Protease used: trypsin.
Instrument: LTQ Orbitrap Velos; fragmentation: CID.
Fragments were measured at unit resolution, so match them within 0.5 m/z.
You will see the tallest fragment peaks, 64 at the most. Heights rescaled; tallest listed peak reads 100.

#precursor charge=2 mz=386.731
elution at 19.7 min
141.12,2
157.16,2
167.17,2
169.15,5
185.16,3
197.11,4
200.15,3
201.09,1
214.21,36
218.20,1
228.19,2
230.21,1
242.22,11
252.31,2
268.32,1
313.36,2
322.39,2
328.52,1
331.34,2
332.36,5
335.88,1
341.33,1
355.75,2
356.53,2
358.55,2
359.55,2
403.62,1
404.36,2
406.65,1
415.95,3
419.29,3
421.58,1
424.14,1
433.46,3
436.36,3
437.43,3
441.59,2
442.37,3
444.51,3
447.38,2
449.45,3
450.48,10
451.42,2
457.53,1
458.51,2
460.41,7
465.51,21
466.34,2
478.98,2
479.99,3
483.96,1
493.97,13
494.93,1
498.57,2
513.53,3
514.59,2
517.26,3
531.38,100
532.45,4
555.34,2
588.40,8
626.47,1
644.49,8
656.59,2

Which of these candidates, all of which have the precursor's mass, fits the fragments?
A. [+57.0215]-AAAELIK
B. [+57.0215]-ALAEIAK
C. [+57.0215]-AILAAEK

B = [+57.0215]-ALAEIAK.

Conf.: 85%
Annotated peaks: 531.38 is y5, 214.21 is a2, 242.22 is b2, 644.49 is y6, 460.41 is y4, 532.45 is y5 isotope, 331.34 is y3